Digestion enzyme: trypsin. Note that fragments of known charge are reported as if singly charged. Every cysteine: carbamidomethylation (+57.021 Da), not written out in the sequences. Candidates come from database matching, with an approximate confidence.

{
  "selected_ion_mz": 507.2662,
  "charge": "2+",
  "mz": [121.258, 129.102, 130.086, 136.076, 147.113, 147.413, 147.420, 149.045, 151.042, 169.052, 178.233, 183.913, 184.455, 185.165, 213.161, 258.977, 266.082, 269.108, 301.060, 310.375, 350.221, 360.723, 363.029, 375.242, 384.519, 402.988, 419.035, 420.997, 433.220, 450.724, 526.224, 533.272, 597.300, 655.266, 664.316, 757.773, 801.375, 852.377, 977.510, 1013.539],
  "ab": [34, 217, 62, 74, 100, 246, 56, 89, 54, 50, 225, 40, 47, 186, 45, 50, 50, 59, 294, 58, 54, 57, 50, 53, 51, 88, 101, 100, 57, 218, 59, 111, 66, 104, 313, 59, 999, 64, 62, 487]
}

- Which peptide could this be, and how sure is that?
  IVHMWAEK (0.98)

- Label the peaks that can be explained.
  129.10 y1-H2O, 130.09 y1-NH3, 147.11 y1, 185.17 a2, 213.16 b2, 269.11 internal HM, 350.22 b3, 450.72 y7(2+), 526.22 internal HMWA, 533.27 y4, 664.32 y5, 801.38 y6

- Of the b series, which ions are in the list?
  b2 and b3.